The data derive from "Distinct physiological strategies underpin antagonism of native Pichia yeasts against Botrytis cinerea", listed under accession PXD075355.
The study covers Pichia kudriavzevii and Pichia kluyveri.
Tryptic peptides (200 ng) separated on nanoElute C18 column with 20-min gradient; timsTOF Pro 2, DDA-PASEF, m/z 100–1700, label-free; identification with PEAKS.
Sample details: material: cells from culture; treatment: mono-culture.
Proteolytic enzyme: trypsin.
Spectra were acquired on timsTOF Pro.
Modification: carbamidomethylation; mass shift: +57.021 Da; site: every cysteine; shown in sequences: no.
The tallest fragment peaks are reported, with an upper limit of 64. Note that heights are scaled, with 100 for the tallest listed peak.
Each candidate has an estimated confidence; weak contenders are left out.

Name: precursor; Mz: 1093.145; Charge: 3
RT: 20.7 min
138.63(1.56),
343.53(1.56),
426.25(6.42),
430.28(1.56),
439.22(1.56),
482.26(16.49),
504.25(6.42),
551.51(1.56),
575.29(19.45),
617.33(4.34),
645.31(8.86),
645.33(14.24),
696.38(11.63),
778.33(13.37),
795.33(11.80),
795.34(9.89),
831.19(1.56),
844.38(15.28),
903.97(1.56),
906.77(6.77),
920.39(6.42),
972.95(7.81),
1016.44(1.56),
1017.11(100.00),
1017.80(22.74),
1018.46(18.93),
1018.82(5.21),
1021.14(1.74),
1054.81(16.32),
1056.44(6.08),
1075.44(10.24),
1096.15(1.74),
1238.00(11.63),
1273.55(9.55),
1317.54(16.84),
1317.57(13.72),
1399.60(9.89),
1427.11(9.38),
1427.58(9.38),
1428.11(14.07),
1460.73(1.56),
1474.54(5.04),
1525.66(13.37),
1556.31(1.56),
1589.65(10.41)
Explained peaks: 844.38 y15^2 | 1238.00 y22^2 | 1273.55 y23^2 +A | 1427.11 y26^2 +GYS | 1017.11 y28^3 +PV | 1054.81 y29^3 +I | 482.26 b5 | 645.33 b6 +Y | 972.95 b19^2 | 617.33 a6
Sequence: DIPVGYSANDDADTRVPSADYFSCGDNDIK, uncertain, 60%